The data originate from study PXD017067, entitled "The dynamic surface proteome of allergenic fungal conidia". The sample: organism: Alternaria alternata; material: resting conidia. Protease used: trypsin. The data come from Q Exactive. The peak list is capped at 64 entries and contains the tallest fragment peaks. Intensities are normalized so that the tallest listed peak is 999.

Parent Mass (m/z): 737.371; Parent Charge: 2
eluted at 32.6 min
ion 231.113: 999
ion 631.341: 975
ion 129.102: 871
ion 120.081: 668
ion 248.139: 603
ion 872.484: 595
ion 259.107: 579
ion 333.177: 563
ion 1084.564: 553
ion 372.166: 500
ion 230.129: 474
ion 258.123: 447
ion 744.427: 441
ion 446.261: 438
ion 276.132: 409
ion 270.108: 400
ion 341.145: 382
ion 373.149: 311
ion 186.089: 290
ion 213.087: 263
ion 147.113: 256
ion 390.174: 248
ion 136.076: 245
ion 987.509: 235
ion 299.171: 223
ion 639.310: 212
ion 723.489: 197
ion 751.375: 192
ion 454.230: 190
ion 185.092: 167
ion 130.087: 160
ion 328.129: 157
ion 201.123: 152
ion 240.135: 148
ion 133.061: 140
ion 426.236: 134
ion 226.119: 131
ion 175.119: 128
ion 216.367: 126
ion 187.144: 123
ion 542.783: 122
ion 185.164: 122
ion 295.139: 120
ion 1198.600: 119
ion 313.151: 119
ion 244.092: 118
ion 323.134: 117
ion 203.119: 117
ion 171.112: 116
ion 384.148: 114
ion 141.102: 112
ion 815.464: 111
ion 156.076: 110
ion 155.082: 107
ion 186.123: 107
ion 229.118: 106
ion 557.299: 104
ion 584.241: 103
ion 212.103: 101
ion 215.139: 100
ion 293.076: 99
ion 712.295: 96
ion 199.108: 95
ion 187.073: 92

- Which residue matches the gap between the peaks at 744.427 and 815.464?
  Observed difference: 71.037. Matching residue: alanine (A). Residue mass: 71.037.

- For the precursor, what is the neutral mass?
  1472.727 Da, which is the difference m/z − 1.00728 multiplied by 2.

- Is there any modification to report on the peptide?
  Negative.

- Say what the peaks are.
  Imm-F (120.081), y1-18 (129.102), y1-17 (130.087), y1 (147.113), int(IG) (171.112), int(PD-28) (185.092), int(GQ) (186.089), int(GE) (187.073), int(NP) (212.103), int(PD) (213.087), int(DGA) (244.092), a2 (248.139), b2-18 (258.123), b2-17 (259.107), int(PDG) (270.108), b2 (276.132), int(IGQ) (299.171), y3 (333.177), int(PDGA) (341.145), b3-18 (372.166), b3-17 (373.149), b3 (390.174), y4 (446.261), int(PDGAI) (454.230), y11^2 (542.783), y5-17 (557.299), b5-18 (584.241), y6 (631.341), b7-18 (712.295), y7 (744.427), y8 (815.464), y9 (872.484), y10 (987.509), y11 (1084.564), b12 (1198.600)

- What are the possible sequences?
  QFNPDGAIGQIGEK
Probability correct: 0.99

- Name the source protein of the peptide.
  Uncharacterized protein (AA0117_g3929, A0A4Q4NP92, Alternaria alternata), residues 62 to 75; it is shared, with other genes numbering 1.

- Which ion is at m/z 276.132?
  That peak, m/z 276.132, is b2: the first 2 residues (QF), charge 1+.

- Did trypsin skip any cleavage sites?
  None present.

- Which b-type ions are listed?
  b2, b3 and b12.